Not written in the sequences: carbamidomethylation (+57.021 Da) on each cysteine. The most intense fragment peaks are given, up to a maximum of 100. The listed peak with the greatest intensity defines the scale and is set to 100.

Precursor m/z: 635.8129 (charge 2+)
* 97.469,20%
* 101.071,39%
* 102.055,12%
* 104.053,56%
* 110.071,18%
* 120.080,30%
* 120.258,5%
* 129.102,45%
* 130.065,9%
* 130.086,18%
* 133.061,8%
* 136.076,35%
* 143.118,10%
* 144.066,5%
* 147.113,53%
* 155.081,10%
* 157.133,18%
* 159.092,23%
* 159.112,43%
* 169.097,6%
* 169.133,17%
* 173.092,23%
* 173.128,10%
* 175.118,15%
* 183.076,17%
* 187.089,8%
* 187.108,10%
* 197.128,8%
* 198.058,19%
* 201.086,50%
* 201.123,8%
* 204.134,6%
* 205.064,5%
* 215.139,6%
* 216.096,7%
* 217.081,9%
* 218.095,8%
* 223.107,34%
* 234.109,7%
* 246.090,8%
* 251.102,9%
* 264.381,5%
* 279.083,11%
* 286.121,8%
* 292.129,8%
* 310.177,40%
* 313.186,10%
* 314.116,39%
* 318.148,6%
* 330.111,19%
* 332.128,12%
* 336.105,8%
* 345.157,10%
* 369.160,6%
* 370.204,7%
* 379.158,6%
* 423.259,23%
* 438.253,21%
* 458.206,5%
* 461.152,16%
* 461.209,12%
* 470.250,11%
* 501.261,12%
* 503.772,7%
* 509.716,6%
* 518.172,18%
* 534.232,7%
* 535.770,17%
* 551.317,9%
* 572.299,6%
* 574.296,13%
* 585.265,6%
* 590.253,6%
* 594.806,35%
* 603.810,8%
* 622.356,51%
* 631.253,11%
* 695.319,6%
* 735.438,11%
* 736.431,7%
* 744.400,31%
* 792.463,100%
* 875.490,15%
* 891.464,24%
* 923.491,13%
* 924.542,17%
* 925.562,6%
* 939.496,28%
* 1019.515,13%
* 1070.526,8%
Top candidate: EAMM[+15.9949]GLAQLYK 0.50 / EAMM[+15.9949]GLAQIYK 0.50
The I/L forms fit the peaks equally well.
Observed mass: 1269.611 Da
Ions assigned (first sequence): 147.113 is y1 | 310.177 is y2 | 423.259 is y3 | 551.317 is y4 | 622.356 is y5 | 735.438 is y6 | 792.463 is y7 | 939.496 is y8 | 470.250 is y8^2 | 1070.526 is y9 | 535.770 is y9^2 | 201.086 is b2 | 332.128 is b3 | 129.102 is y1-H2O | 130.086 is y1-NH3 | 875.490 is y8-CH4SO | 438.253 is y8-CH4SO^2 | 503.772 is y9-CH4SO^2 | 183.076 is b2-H2O | 314.116 is b3-H2O | 461.152 is b4-H2O | 518.172 is b5-H2O | 585.265 is b6-CH4SO | 631.253 is b6-H2O | 102.055 is a1 | 173.092 is a2 | 603.810 is precursor-CH4SO^2 | 205.064 is internal M[+15.9949]G | 279.083 is internal MM[+15.9949] | 313.186 is internal LAQ | 318.148 is internal M[+15.9949]GL | 336.105 is internal MM[+15.9949]G | 370.204 is internal GLAQ | 101.071 is imm. Q | 104.053 is imm. M | 136.076 is imm. Y | 736.431 is y6 13C

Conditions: The biological material was derived from Homo sapiens. Instrument used: Q Exactive.